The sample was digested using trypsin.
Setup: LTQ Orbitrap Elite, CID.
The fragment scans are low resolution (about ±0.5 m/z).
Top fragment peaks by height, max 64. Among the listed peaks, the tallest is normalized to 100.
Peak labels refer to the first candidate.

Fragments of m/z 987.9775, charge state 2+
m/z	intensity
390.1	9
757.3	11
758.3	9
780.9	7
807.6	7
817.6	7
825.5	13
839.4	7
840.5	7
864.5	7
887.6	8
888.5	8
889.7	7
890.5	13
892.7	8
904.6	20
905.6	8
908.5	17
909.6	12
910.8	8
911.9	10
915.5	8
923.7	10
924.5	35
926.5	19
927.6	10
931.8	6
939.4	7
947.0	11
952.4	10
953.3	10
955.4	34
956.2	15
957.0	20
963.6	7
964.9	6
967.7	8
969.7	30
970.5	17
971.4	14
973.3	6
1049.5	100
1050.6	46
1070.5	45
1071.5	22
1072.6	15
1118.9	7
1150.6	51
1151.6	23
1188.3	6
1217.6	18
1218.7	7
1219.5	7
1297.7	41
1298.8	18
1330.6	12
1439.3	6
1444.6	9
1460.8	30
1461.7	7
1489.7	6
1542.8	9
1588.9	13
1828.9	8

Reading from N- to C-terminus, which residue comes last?
Lysine, i.e. K.

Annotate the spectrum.
| m/z | ion |
|---|---|
| 807.6 | b7-H2O |
| 825.5 | b7 |
| 908.5 | b8-H2O |
| 909.6 | b8-H2O isotope |
| 926.5 | b8 |
| 927.6 | b8 isotope |
| 952.4 | y8 |
| 1049.5 | y9 |
| 1050.6 | y9 isotope |
| 1150.6 | y10 |
| 1151.6 | y10 isotope |
| 1297.7 | y11 |
| 1298.8 | y11 isotope |
| 1460.8 | y12 |
| 1461.7 | y12 isotope |
| 1588.9 | y13 |
| 1828.9 | b16 |

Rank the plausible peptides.
LTTAQYFTPNGDYINEK (secure, 99%)

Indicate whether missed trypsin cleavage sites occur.
No missed cleavages.